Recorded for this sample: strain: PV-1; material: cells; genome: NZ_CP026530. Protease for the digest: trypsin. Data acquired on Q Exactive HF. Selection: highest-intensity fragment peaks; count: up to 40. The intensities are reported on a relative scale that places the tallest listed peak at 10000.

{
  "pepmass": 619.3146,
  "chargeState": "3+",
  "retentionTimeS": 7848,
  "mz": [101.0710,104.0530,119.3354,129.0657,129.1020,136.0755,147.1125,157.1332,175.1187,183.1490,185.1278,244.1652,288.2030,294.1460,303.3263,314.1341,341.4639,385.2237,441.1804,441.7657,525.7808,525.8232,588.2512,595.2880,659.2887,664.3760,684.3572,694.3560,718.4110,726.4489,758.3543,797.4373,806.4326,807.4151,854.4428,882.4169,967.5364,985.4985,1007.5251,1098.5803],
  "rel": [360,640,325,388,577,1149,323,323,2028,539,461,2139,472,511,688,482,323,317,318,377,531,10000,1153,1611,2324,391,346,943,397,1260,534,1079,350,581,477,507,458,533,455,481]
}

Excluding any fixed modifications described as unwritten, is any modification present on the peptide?
Yes. Present: oxidation on M14 and oxidation on M15.

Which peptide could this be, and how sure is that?
LPTKDELLGMVAFM[Oxidation]M[Oxidation]K
Confidence: confident
Runners-up: n/a

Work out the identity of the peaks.
- imm. M, 104.05
- y1-H2O, 129.10
- y1, 147.11
- a2, 183.15
- y2, 294.15
- y3, 441.18
- y4, 588.25
- y5-CH4SO, 595.29
- y5, 659.29
- b6, 684.36
- y6-CH4SO, 694.36
- y6, 758.35
- b7, 797.44
- y8-CH4SO, 882.42
- b9, 967.54
- b10, 1098.58

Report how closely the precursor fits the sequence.
Against the calculated m/z of 619.3171, the error is -4.0 ppm.